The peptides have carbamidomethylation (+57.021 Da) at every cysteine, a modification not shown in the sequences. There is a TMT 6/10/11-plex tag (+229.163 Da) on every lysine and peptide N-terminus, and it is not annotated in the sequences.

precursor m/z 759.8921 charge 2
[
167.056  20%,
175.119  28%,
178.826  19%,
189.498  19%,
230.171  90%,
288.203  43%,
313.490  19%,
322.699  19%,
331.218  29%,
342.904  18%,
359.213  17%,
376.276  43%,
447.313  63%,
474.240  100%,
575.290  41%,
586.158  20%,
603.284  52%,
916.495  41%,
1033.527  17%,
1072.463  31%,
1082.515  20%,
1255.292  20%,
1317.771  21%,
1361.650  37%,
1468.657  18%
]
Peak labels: 376.276 [y1+], 447.313 [y2+], 916.495 [y6+], 359.213 [b1+], 474.240 [b2+], 603.284 [b3+], 1072.463 [b7+], 331.218 [a1+], 575.290 [a3+], 230.171 [whole tag]
Proposed peptide: EDEPQEDAK (almost certain)
Molecular formula: C58[13C]8H105N13[15N]2O25 | Intensity explained: 60% | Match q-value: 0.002 | Organism: Mus musculus | Precursor neutral mass: 1517.770 Da

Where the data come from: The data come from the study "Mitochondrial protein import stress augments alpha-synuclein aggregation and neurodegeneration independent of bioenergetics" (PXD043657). This sample is of Mus musculus origin. Sample details: material: spinal cord, Triton X-100 insoluble fraction; extract: 0.5% Triton X-100 insoluble fraction. Digested with trypsin. What were the spectra measured on? Orbitrap Fusion Lumos.